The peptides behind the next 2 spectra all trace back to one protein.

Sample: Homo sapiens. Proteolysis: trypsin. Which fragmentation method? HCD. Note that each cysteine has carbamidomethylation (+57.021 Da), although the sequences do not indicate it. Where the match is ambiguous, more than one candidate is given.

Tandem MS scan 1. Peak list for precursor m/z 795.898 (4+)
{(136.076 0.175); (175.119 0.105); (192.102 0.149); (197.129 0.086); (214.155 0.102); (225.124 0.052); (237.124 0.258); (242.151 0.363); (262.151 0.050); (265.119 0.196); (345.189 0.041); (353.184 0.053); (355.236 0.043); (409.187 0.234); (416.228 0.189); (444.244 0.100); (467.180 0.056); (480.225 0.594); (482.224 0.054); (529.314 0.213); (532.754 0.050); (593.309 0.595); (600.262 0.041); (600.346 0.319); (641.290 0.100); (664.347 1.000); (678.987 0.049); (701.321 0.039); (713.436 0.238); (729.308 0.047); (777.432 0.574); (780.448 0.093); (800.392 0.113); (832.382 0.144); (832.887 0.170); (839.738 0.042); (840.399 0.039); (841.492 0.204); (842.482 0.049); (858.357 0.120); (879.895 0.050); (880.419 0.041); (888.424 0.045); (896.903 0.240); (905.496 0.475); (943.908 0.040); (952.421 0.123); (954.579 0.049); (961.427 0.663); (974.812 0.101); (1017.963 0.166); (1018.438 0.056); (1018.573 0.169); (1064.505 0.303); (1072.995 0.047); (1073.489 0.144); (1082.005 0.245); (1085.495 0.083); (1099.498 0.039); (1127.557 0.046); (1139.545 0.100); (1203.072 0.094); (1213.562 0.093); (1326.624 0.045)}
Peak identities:
y1	175.119
y2	262.151
y3	409.187
y4	480.225
y5	593.309
y6	664.347
y7	777.432
y8	905.496
y9	1018.573
b2	265.119
b4	467.180
b9	1064.505
b9(2+)	532.754
b15(2+)	832.382
b16(2+)	896.903
b17(2+)	961.427
b18(2+)	1017.963
b19(2+)	1082.005
y3-CH4SO	345.189
y4-CH4SO	416.228
y5-CH4SO	529.314
y6-CH4SO	600.346
y7-CH4SO	713.436
y8-CH4SO	841.492
y8-H2O(2+)	444.244
y9-CH4SO	954.579
b17-H2O(2+)	952.421
b19-H2O(2+)	1072.995
b19-NH3(2+)	1073.489
a2	237.124
int. LQ-CO	214.155
int. LQ	242.151
int. LQL	355.236
int. PQTSGE	600.262
imm Y	136.076
b15(2+) iso1	832.887
Proposed sequence: YTSDLEQARPQTSGEEELQLQLALAM(ox)SR (0.99)

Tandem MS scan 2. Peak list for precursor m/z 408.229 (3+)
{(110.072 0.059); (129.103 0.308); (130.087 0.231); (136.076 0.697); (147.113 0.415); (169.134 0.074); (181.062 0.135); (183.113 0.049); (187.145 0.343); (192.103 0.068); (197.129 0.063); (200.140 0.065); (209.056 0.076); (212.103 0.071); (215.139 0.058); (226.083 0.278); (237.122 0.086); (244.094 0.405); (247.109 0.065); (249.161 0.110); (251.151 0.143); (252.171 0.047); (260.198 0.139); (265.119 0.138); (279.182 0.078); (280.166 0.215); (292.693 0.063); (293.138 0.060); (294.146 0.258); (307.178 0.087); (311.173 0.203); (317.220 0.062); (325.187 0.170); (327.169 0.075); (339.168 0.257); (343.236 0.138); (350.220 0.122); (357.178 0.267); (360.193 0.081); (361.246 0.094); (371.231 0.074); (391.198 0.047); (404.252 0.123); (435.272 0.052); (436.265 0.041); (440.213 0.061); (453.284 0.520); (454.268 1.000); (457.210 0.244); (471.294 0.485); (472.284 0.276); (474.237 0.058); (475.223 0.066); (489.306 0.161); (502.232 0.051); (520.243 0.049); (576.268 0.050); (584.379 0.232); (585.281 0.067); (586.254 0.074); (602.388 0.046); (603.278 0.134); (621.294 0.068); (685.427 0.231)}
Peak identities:
y1	147.113
y2	260.198
y3	361.246
y4	489.306
y5	602.388
b2	244.094
b3	357.178
b4	520.243
b5	621.294
y1-H2O	129.103
y1-NH3	130.087
y3-H2O	343.236
y4-H2O	471.294
y5-H2O	584.379
y5-H2O(2+)	292.693
y6-H2O	685.427
b2-H2O	226.083
b3-H2O	339.168
b4-H2O	502.232
b5-H2O	603.278
int. TI-CO	187.145
int. TI-H2O	197.129
int. TI	215.139
int. YT-CO	237.122
int. YT-H2O	247.109
int. YT	265.119
int. NLY	391.198
imm Y	136.076
Proposed sequence: ENLYTIQTLK (0.99)

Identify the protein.
Epsin-3 (EPN3, Q9H201).

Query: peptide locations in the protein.
ENLYTIQTLK (98-107), YTSDLEQARPQTSGEEELQLQLALAMSR (195-222).

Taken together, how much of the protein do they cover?
Covered residues: 38/632 (6%).